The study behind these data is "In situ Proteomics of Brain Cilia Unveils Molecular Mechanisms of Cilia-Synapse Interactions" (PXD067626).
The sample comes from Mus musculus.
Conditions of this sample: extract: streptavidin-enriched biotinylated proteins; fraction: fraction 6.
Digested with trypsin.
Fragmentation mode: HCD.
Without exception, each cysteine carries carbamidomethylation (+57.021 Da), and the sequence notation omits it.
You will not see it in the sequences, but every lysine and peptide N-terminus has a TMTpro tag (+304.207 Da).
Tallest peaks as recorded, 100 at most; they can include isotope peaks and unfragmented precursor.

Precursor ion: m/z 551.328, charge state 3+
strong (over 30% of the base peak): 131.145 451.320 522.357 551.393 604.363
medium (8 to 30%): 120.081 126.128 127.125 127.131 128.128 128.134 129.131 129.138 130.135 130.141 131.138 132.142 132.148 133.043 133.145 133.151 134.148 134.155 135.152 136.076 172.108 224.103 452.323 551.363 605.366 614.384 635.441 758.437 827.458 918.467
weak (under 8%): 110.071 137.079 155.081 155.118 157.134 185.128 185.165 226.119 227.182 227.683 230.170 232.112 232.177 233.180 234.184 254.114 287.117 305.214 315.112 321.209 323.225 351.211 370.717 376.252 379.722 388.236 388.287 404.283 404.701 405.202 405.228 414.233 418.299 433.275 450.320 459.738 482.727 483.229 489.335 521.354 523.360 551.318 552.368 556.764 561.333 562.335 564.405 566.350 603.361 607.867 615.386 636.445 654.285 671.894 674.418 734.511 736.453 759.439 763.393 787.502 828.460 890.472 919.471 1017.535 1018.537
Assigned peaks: 451.320 [y1] | 522.357 [y2] | 635.441 [y3] | 734.511 [y4] | 376.252 [b1] | 489.335 [b2] | 604.363 [b3] | 758.437 [b5] | 918.467 [b6] | 1017.535 [b7] | 890.472 [a6] | 155.081 [PG internal] | 157.134 [IA-CO internal] | 185.128 [IA internal] | 315.112 [PGC internal] | 133.043 [imm C(cam)] | 305.214 [whole tag] | 126.128 [reporter ion] | 127.125 [reporter ion] | 127.131 [reporter ion] | 128.128 [reporter ion] | 128.134 [reporter ion] | 129.131 [reporter ion] | 129.138 [reporter ion] | 130.135 [reporter ion] | 130.141 [reporter ion] | 131.138 [reporter ion] | 131.145 [reporter ion] | 132.142 [reporter ion] | 132.148 [reporter ion] | 133.145 [reporter ion] | 133.151 [reporter ion] | 134.148 [reporter ion] | 134.155 [reporter ion] | 135.152 [reporter ion] | 452.323 [y1 13C] | 523.360 [y2 13C] | 605.366 [b3 13C] | 636.445 [y3 13C] | 759.439 [b5 13C] | 919.471 [b6 13C] | 1018.537 [b7 13C]
Candidates:
1) ALDPGCVIAK: 0.99
Mods: only the fixed ones
Formula: C61[13C]14H128N14[15N]4O20S
Intensity explained: 64%
Backbone bonds with an ion: 8 of 9
Organism: Mus musculus
Measured neutral mass: 1650.962 Da
Residues whose order the peaks leave open: P4-G5